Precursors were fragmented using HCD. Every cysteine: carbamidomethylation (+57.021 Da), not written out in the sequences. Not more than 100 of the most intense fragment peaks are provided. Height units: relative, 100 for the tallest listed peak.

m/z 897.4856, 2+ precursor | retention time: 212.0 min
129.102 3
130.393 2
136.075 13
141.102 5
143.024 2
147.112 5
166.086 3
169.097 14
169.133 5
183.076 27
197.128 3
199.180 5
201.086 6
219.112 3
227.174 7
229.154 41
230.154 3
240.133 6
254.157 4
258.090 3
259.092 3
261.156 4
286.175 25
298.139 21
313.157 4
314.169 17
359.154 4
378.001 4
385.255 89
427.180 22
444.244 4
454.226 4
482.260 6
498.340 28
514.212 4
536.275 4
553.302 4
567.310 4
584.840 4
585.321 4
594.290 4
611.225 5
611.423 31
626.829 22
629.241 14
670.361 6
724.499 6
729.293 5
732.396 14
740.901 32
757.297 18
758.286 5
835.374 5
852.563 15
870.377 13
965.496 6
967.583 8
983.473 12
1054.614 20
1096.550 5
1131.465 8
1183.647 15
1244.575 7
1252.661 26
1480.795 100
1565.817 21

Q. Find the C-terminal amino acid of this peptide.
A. The residue is leucine or isoleucine (L/I).

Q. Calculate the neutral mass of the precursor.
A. It is 1792.957 Da, since (m/z − 1.00728) × 2 gives that value.

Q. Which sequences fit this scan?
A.
1. (+42.01)-SAIPAEESDQLLIRPL, 99%

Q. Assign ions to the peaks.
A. y13 = 1480.795 | y3 = 385.255 | y2 = 229.154 | y13++ = 740.901 | y5 = 611.423 | y4 = 498.340 | b2-H2O = 183.076 | a3 = 286.175 | int(PAEE) = 427.180 | int(PAE) = 298.139 | b14 = 1565.817 | y9 = 1054.614 | b3 = 314.169 | y10 = 1183.647 | y7 = 852.563 | y13-NH3++ = 732.396 | int(PAEESD) = 629.241 | int(PA) = 169.097 | y8 = 967.583 | int(LL) = 227.174 | y6 = 724.499 | b2 = 201.086 | b5 = 482.260 | int(PA-CO) = 141.102 | int(LL-CO) = 199.180 | int(PAEES) = 514.212 | int(EE) = 259.092

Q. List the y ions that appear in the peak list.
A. y2, y3, y4, y5, y6, y7, y8, y9, y10 and y13.

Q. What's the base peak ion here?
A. m/z 1480.795 represents y13, namely the last 13 residues (PAEESDQLLIRPL), charge 1+.